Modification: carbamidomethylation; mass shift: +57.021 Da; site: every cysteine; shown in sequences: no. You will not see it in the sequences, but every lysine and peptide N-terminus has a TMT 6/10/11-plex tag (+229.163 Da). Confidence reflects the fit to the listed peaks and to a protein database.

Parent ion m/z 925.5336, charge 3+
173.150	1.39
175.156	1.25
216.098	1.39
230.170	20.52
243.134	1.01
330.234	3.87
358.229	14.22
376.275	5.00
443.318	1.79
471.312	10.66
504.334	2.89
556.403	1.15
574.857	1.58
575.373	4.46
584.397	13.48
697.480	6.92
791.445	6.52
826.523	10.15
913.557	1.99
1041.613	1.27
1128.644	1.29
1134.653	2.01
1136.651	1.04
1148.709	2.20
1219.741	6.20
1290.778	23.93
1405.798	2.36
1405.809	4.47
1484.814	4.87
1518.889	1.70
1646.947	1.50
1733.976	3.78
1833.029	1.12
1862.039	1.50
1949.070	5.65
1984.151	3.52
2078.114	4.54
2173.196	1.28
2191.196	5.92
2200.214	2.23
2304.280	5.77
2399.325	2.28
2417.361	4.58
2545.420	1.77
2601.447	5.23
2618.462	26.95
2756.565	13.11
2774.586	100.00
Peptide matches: {"QLLLESQSQLDAAKSEAQK": 0.99}
Precursor error: -0.2 ppm
Intensity explained: 84%
Bond coverage: 17 of 18
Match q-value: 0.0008
Species: Homo sapiens
Explained peaks: int(SQ) at 216.098 | cleaved tag at 230.170 | int(LE) at 243.134 | a1 at 330.234 | b1 at 358.229 | y1 at 376.275 | a2 at 443.318 | b2 at 471.312 | y2 at 504.334 | a3 at 556.403 | y6²⁺ at 574.857 | y3 at 575.373 | b3 at 584.397 | b4 at 697.480 | y5 at 791.445 | b5 at 826.523 | b6 at 913.557 | b7 at 1041.613 | b8 at 1128.644 | y6 at 1148.709 | y7 at 1219.741 | y8 at 1290.778 | y9 at 1405.809 | b11 at 1484.814 | y10 at 1518.889 | y11 at 1646.947 | y12 at 1733.976 | y13 at 1862.039 | y14 at 1949.070 | b14 at 1984.151 | y15 at 2078.114 | y16-H2O at 2173.196 | y16 at 2191.196 | b16 at 2200.214 | y17 at 2304.280 | b18 at 2399.325 | y18 at 2417.361 | parent at 2774.586

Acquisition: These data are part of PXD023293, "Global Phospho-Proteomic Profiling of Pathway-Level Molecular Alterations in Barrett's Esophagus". organism=Homo sapiens. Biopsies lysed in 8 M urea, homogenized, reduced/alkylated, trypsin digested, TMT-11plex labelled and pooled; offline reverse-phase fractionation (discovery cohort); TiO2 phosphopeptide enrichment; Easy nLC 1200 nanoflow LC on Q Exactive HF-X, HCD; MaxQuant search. The sample: material: esophageal biopsy; multiplexed: Barrett's esophagus, paired adjacent normal and non-Barrett's control biopsies. Protease: trypsin. Source instrument: Q Exactive HF-X. Where isotope peaks gave a fragment's charge, it was converted to its singly charged m/z.